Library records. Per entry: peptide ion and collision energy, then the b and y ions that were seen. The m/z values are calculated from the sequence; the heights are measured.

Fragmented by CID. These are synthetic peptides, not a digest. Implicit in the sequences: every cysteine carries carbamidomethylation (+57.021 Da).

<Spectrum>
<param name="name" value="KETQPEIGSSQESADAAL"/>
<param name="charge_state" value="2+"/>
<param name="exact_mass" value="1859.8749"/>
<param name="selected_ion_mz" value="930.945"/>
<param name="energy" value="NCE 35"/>
<peakList>
<Peak x="258.145" ab="1" ann="b2"/>
<Peak x="274.176" ab="3" ann="y3"/>
<Peak x="359.193" ab="16" ann="b3"/>
<Peak x="389.203" ab="12" ann="y4"/>
<Peak x="460.240" ab="8" ann="y5"/>
<Peak x="487.251" ab="158" ann="b4"/>
<Peak x="529.262" ab="6" ann="b10++"/>
<Peak x="547.272" ab="18" ann="y6"/>
<Peak x="584.304" ab="9" ann="b5"/>
<Peak x="593.291" ab="2" ann="b11++"/>
<Peak x="676.315" ab="16" ann="y7"/>
<Peak x="701.328" ab="6" ann="b13++"/>
<Peak x="713.346" ab="99" ann="b6"/>
<Peak x="736.847" ab="20" ann="b14++"/>
<Peak x="794.360" ab="125" ann="b15++"/>
<Peak x="804.373" ab="25" ann="y8"/>
<Peak x="826.430" ab="391" ann="b7"/>
<Peak x="829.879" ab="399" ann="b16++"/>
<Peak x="865.397" ab="999" ann="b17++"/>
<Peak x="883.452" ab="53" ann="b8"/>
<Peak x="891.405" ab="36" ann="y9"/>
<Peak x="970.484" ab="59" ann="b9"/>
<Peak x="978.437" ab="17" ann="y10"/>
<Peak x="1035.459" ab="194" ann="y11"/>
<Peak x="1057.516" ab="43" ann="b10"/>
<Peak x="1148.543" ab="81" ann="y12"/>
<Peak x="1185.575" ab="60" ann="b11"/>
<Peak x="1277.586" ab="6" ann="y13"/>
<Peak x="1314.617" ab="91" ann="b12"/>
<Peak x="1374.638" ab="347" ann="y14"/>
<Peak x="1401.649" ab="33" ann="b13"/>
<Peak x="1472.686" ab="69" ann="b14"/>
<Peak x="1502.697" ab="17" ann="y15"/>
<Peak x="1587.713" ab="23" ann="b15"/>
<Peak x="1603.745" ab="17" ann="y16"/>
<Peak x="1658.750" ab="5" ann="b16"/>
<Peak x="1729.787" ab="1" ann="b17"/>
<Peak x="1732.787" ab="1" ann="y17"/>
</peakList>
</Spectrum>

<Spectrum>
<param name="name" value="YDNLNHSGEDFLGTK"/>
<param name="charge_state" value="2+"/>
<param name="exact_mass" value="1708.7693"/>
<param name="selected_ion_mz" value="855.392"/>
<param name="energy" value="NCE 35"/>
<peakList>
<Peak x="248.160" ab="5" ann="y2"/>
<Peak x="279.098" ab="24" ann="b2"/>
<Peak x="305.182" ab="116" ann="y3"/>
<Peak x="393.140" ab="83" ann="b3"/>
<Peak x="405.206" ab="36" ann="y7++"/>
<Peak x="418.266" ab="160" ann="y4"/>
<Peak x="451.194" ab="55" ann="b8++"/>
<Peak x="477.232" ab="20" ann="y9++"/>
<Peak x="506.225" ab="73" ann="b4"/>
<Peak x="515.715" ab="26" ann="b9++"/>
<Peak x="545.762" ab="90" ann="y10++"/>
<Peak x="565.334" ab="539" ann="y5"/>
<Peak x="573.228" ab="33" ann="b10++"/>
<Peak x="620.267" ab="105" ann="b5"/>
<Peak x="659.325" ab="59" ann="y12++"/>
<Peak x="680.361" ab="242" ann="y6"/>
<Peak x="716.347" ab="999" ann="y13++"/>
<Peak x="731.815" ab="109" ann="b13++"/>
<Peak x="757.326" ab="400" ann="b6"/>
<Peak x="773.860" ab="215" ann="y14++"/>
<Peak x="782.339" ab="52" ann="b14++"/>
<Peak x="809.404" ab="219" ann="y7"/>
<Peak x="844.358" ab="153" ann="b7"/>
<Peak x="866.425" ab="311" ann="y8"/>
<Peak x="901.380" ab="61" ann="b8"/>
<Peak x="953.457" ab="978" ann="y9"/>
<Peak x="1030.422" ab="148" ann="b9"/>
<Peak x="1090.516" ab="621" ann="y10"/>
<Peak x="1145.449" ab="592" ann="b10"/>
<Peak x="1204.559" ab="504" ann="y11"/>
<Peak x="1292.518" ab="167" ann="b11"/>
<Peak x="1317.643" ab="60" ann="y12"/>
<Peak x="1405.602" ab="354" ann="b12"/>
<Peak x="1431.686" ab="8" ann="y13"/>
<Peak x="1462.623" ab="117" ann="b13"/>
<Peak x="1546.713" ab="7" ann="y14"/>
<Peak x="1563.671" ab="60" ann="b14"/>
</peakList>
</Spectrum>

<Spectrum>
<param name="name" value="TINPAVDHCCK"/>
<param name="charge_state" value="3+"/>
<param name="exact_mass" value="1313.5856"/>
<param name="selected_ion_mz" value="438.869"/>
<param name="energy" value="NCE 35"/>
<peakList>
<Peak x="147.113" ab="19" ann="y1"/>
<Peak x="154.075" ab="1" ann="y2++"/>
<Peak x="215.139" ab="999" ann="b2"/>
<Peak x="234.091" ab="4" ann="y3++"/>
<Peak x="302.620" ab="69" ann="y4++"/>
<Peak x="307.143" ab="12" ann="y2"/>
<Peak x="329.182" ab="177" ann="b3"/>
<Peak x="360.134" ab="20" ann="y5++"/>
<Peak x="424.717" ab="26" ann="b8++"/>
<Peak x="445.186" ab="60" ann="y7++"/>
<Peak x="467.174" ab="27" ann="y3"/>
<Peak x="493.713" ab="19" ann="y8++"/>
<Peak x="497.272" ab="29" ann="b5"/>
<Peak x="504.732" ab="6" ann="b9++"/>
<Peak x="584.747" ab="47" ann="b10++"/>
<Peak x="596.340" ab="4" ann="b6"/>
<Peak x="604.233" ab="54" ann="y4"/>
<Peak x="607.276" ab="242" ann="y10++"/>
<Peak x="711.367" ab="12" ann="b7"/>
<Peak x="719.260" ab="50" ann="y5"/>
<Peak x="818.328" ab="30" ann="y6"/>
<Peak x="889.365" ab="9" ann="y7"/>
<Peak x="986.418" ab="1" ann="y8"/>
</peakList>
</Spectrum>

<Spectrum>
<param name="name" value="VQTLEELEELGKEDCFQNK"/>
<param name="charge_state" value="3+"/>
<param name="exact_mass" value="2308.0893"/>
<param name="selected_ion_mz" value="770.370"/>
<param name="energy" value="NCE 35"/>
<peakList>
<Peak x="228.134" ab="22" ann="b2"/>
<Peak x="261.156" ab="4" ann="y2"/>
<Peak x="329.182" ab="14" ann="b3"/>
<Peak x="348.660" ab="1" ann="y5++"/>
<Peak x="389.214" ab="3" ann="y3"/>
<Peak x="406.174" ab="2" ann="y6++"/>
<Peak x="442.266" ab="5" ann="b4"/>
<Peak x="534.743" ab="15" ann="y8++"/>
<Peak x="536.283" ab="13" ann="y4"/>
<Peak x="563.253" ab="26" ann="y9++"/>
<Peak x="571.309" ab="5" ann="b5"/>
<Peak x="619.795" ab="21" ann="y10++"/>
<Peak x="684.317" ab="24" ann="y11++"/>
<Peak x="685.364" ab="12" ann="b12++"/>
<Peak x="696.313" ab="26" ann="y5"/>
<Peak x="700.351" ab="4" ann="b6"/>
<Peak x="748.838" ab="35" ann="y12++"/>
<Peak x="749.885" ab="26" ann="b13++"/>
<Peak x="805.380" ab="31" ann="y13++"/>
<Peak x="807.399" ab="3" ann="b14++"/>
<Peak x="811.340" ab="12" ann="y6"/>
<Peak x="813.435" ab="5" ann="b7"/>
<Peak x="869.901" ab="67" ann="y14++"/>
<Peak x="887.414" ab="1" ann="b15++"/>
<Peak x="934.423" ab="162" ann="y15++"/>
<Peak x="940.383" ab="19" ann="y7"/>
<Peak x="942.478" ab="7" ann="b8"/>
<Peak x="960.948" ab="2" ann="b16++"/>
<Peak x="990.965" ab="174" ann="y16++"/>
<Peak x="1024.978" ab="9" ann="b17++"/>
<Peak x="1041.488" ab="999" ann="y17++"/>
<Peak x="1068.478" ab="2" ann="y8"/>
<Peak x="1071.520" ab="4" ann="b9"/>
<Peak x="1081.999" ab="2" ann="b18++"/>
<Peak x="1105.518" ab="26" ann="y18++"/>
<Peak x="1125.499" ab="4" ann="y9"/>
<Peak x="1184.604" ab="6" ann="b10"/>
<Peak x="1238.583" ab="1" ann="y10"/>
<Peak x="1241.626" ab="4" ann="b11"/>
<Peak x="1367.626" ab="1" ann="y11"/>
<Peak x="1369.721" ab="2" ann="b12"/>
<Peak x="1496.669" ab="1" ann="y12"/>
<Peak x="1498.764" ab="1" ann="b13"/>
<Peak x="1613.791" ab="1" ann="b14"/>
<Peak x="1773.821" ab="1" ann="b15"/>
</peakList>
</Spectrum>

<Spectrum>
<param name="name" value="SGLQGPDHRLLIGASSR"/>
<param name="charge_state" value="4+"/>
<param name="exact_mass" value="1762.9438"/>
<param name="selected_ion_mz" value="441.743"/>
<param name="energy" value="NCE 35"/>
<peakList>
<Peak x="145.061" ab="45" ann="b2"/>
<Peak x="175.095" ab="20" ann="y3++"/>
<Peak x="175.119" ab="20" ann="y1"/>
<Peak x="210.614" ab="4" ann="y4++"/>
<Peak x="239.124" ab="12" ann="y5++"/>
<Peak x="258.145" ab="69" ann="b3"/>
<Peak x="262.151" ab="33" ann="y2"/>
<Peak x="295.666" ab="21" ann="y6++"/>
<Peak x="324.870" ab="8" ann="y9+++"/>
<Peak x="349.183" ab="150" ann="y3"/>
<Peak x="352.208" ab="6" ann="y7++"/>
<Peak x="354.521" ab="10" ann="b10+++"/>
<Peak x="370.556" ab="64" ann="y10+++"/>
<Peak x="386.203" ab="52" ann="b4"/>
<Peak x="392.216" ab="85" ann="b11+++"/>
<Peak x="396.685" ab="14" ann="b8++"/>
<Peak x="420.220" ab="93" ann="y4"/>
<Peak x="429.910" ab="143" ann="b12+++"/>
<Peak x="448.918" ab="21" ann="b13+++"/>
<Peak x="460.257" ab="447" ann="y13+++"/>
<Peak x="472.597" ab="21" ann="b14+++"/>
<Peak x="474.736" ab="3" ann="b9++"/>
<Peak x="477.242" ab="215" ann="y5"/>
<Peak x="486.801" ab="9" ann="y9++"/>
<Peak x="501.607" ab="23" ann="b15+++"/>
<Peak x="502.943" ab="339" ann="y14+++"/>
<Peak x="531.278" ab="100" ann="b10++"/>
<Peak x="540.278" ab="9" ann="b6"/>
<Peak x="540.637" ab="999" ann="y15+++"/>
<Peak x="555.331" ab="67" ann="y10++"/>
<Peak x="559.645" ab="714" ann="y16+++"/>
<Peak x="587.820" ab="208" ann="b11++"/>
<Peak x="590.326" ab="44" ann="y6"/>
<Peak x="612.844" ab="28" ann="y11++"/>
<Peak x="644.362" ab="104" ann="b12++"/>
<Peak x="655.305" ab="14" ann="b7"/>
<Peak x="661.370" ab="7" ann="y12++"/>
<Peak x="672.873" ab="140" ann="b13++"/>
<Peak x="689.881" ab="67" ann="y13++"/>
<Peak x="703.410" ab="6" ann="y7"/>
<Peak x="708.391" ab="38" ann="b14++"/>
<Peak x="751.907" ab="4" ann="b15++"/>
<Peak x="753.910" ab="6" ann="y14++"/>
<Peak x="810.452" ab="1" ann="y15++"/>
<Peak x="816.494" ab="1" ann="y8"/>
<Peak x="838.963" ab="1" ann="y16++"/>
<Peak x="948.465" ab="1" ann="b9"/>
</peakList>
</Spectrum>

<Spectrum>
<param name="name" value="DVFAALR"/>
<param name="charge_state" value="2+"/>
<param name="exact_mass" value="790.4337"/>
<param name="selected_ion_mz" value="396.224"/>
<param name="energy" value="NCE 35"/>
<peakList>
<Peak x="175.119" ab="10" ann="y1"/>
<Peak x="215.103" ab="380" ann="b2"/>
<Peak x="288.203" ab="28" ann="y2"/>
<Peak x="289.176" ab="102" ann="y5++"/>
<Peak x="338.711" ab="3" ann="y6++"/>
<Peak x="359.240" ab="74" ann="y3"/>
<Peak x="362.171" ab="89" ann="b3"/>
<Peak x="430.277" ab="148" ann="y4"/>
<Peak x="433.208" ab="53" ann="b4"/>
<Peak x="504.245" ab="24" ann="b5"/>
<Peak x="577.346" ab="999" ann="y5"/>
<Peak x="617.329" ab="12" ann="b6"/>
</peakList>
</Spectrum>

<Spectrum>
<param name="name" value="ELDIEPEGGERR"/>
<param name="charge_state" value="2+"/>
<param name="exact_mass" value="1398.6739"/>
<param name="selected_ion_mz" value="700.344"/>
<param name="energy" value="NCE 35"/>
<peakList>
<Peak x="243.134" ab="11" ann="b2"/>
<Peak x="331.220" ab="96" ann="y2"/>
<Peak x="352.178" ab="3" ann="y6++"/>
<Peak x="358.161" ab="40" ann="b3"/>
<Peak x="400.704" ab="378" ann="y7++"/>
<Peak x="460.263" ab="5" ann="y3"/>
<Peak x="465.225" ab="35" ann="y8++"/>
<Peak x="471.245" ab="31" ann="b4"/>
<Peak x="517.284" ab="8" ann="y4"/>
<Peak x="521.767" ab="999" ann="y9++"/>
<Peak x="574.306" ab="154" ann="y5"/>
<Peak x="579.281" ab="65" ann="y10++"/>
<Peak x="600.288" ab="67" ann="b5"/>
<Peak x="613.288" ab="17" ann="b11++"/>
<Peak x="635.823" ab="321" ann="y11++"/>
<Peak x="800.401" ab="150" ann="y7"/>
<Peak x="826.383" ab="33" ann="b7"/>
<Peak x="883.404" ab="4" ann="b8"/>
<Peak x="929.444" ab="15" ann="y8"/>
<Peak x="940.426" ab="10" ann="b9"/>
<Peak x="1042.528" ab="5" ann="y9"/>
<Peak x="1069.468" ab="49" ann="b10"/>
<Peak x="1157.555" ab="4" ann="y10"/>
<Peak x="1225.570" ab="48" ann="b11"/>
<Peak x="1270.639" ab="3" ann="y11"/>
</peakList>
</Spectrum>